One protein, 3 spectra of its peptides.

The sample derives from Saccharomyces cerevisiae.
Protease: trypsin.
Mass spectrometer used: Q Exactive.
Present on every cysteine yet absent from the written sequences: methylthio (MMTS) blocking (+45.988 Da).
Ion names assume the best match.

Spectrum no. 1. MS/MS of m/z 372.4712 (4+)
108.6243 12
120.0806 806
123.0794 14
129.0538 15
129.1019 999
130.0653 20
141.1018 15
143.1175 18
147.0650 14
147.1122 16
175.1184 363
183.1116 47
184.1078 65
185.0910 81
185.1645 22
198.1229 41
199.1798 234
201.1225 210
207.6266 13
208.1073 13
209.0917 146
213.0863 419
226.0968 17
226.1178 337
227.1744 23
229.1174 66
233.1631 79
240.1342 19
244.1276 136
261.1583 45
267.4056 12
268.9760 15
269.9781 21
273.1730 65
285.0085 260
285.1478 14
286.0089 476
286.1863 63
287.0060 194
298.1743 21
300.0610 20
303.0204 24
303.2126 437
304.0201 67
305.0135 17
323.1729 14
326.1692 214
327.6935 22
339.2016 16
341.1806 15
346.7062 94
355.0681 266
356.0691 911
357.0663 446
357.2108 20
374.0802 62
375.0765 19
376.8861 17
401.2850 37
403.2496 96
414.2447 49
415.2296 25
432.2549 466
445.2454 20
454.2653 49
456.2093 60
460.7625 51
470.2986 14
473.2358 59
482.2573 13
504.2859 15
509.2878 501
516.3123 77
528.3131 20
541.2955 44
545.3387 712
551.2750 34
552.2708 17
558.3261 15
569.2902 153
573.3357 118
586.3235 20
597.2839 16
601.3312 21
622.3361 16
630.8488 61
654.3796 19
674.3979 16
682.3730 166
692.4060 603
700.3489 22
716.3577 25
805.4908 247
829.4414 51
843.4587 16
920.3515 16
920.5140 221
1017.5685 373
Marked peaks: 120.0806: imm F; 545.3387: y(4); 692.4060: y(5); 509.2878: y(8)(2+); 432.2549: y(3); 303.2126: y(2); 213.0863: internal PD; 1017.5685: y(8); 175.1184: y(1); 805.4908: y(6); 199.1798: a(2); 920.5140: y(7); 326.1692: internal PDI; 201.1225: internal LD-CO; 682.3730: b(6); 244.1276: internal DK; 573.3357: y(9)(2+); 403.2496: y(6)(2+); 346.7062: y(5)(2+); 185.0910: internal PD-CO; 233.1631: internal IF-CO; 229.1174: internal LD; 273.1730: y(4)(2+); 286.1863: y(2)-NH3; 630.8488: y(10)(2+); 456.2093: internal DKPD; 473.2358: internal PDIF; 460.7625: y(7)(2+); 414.2447: y(3)-H2O; 454.2653: internal LDKP; 261.1583: internal IF; 415.2296: y(3)-NH3; 227.1744: b(2); 528.3131: b(9)(2+); 357.2108: internal LDK; 586.3235: internal PDIFL; 654.3796: a(6); 622.3361: y(10)-NH3(2+); 674.3979: y(5)-H2O; 341.1806: internal DKP; 470.2986: b(4); 207.6266: y(3)-H2O(2+)
Interpretation: LLDKPDIFLEKR (confident, 99%)

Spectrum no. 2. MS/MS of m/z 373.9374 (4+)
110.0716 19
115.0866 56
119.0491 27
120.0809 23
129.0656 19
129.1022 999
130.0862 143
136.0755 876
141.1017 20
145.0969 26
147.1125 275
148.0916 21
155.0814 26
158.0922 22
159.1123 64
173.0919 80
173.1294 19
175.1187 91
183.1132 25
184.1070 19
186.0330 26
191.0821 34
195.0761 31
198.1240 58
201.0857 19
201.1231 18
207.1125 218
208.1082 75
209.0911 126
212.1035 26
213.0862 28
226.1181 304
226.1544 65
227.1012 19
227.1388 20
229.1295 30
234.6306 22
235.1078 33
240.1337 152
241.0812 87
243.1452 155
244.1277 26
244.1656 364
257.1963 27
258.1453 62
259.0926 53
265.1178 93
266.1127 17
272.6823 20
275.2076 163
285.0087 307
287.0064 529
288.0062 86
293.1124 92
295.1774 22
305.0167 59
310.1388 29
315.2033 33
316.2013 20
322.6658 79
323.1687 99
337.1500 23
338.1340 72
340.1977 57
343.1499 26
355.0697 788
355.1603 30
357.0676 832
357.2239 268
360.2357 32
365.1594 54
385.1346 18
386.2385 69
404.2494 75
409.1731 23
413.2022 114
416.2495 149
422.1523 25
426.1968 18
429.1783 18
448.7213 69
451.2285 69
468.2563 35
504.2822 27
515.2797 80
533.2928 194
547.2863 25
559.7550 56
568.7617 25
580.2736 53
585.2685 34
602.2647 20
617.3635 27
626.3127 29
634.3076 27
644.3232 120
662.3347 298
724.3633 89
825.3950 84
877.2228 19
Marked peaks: 129.1022: y(1)-H2O; 136.0755: imm Y; 226.1181: b(2)-NH3; 662.3347: y(5); 147.1125: y(1); 533.2928: y(4); 275.2076: y(2); 243.1452: b(2); 130.0862: y(1)-NH3; 644.3232: y(5)-H2O; 413.2022: y(6)(2+); 323.1687: b(3)-NH3; 825.3950: y(6); 515.2797: y(4)-H2O; 322.6658: y(5)-H2O(2+); 404.2494: y(3); 386.2385: y(3)-H2O; 448.7213: y(7)(2+); 451.2285: b(4)-NH3; 258.1453: y(4)-H2O(2+); 340.1977: b(3); 580.2736: b(5)-NH3; 468.2563: b(4); 355.1603: internal PQE; 257.1963: y(2)-H2O; 568.7617: y(9)-NH3(2+); 422.1523: internal YEE; 337.1500: internal PQE-H2O; 234.6306: b(4)(2+); 426.1968: internal PQEA
Interpretation: KNPQEAYEEEKK (confident, 99%)

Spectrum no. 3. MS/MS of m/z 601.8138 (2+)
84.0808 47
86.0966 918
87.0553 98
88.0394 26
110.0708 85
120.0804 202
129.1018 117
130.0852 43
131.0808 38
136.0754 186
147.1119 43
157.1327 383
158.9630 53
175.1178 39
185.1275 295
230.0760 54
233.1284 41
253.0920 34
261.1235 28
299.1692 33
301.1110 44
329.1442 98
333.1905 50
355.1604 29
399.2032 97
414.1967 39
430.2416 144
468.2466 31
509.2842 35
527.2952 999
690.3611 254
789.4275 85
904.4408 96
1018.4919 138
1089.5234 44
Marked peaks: 527.2952: y(4); 86.0966: imm L/I; 157.1327: a(2); 185.1275: b(2); 690.3611: y(5); 136.0754: imm Y; 430.2416: y(3); 1018.4919: y(8); 129.1018: y(1)-H2O; 329.1442: internal NDV; 87.0553: imm N; 904.4408: y(7); 789.4275: y(6); 230.0760: internal ND; 333.1905: y(2); 84.0808: imm K-NH3; 301.1110: internal AND; 1089.5234: y(9); 147.1119: y(1); 130.0852: y(1)-NH3; 233.1284: internal YP-CO; 414.1967: b(4); 509.2842: y(4)-H2O; 299.1692: b(3); 261.1235: internal YP; 88.0394: imm D
Interpretation: LANDVYPPWK (confident, 99%)

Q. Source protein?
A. Vacuolar transporter chaperone 3 complex subunit 3 (VTC3, Q02725).

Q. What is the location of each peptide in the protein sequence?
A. LANDVYPPWK (7-16), LLDKPDIFLEKR (330-341), KNPQEAYEEEKK (559-570).

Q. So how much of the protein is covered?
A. Coverage 4% (34/835 residues).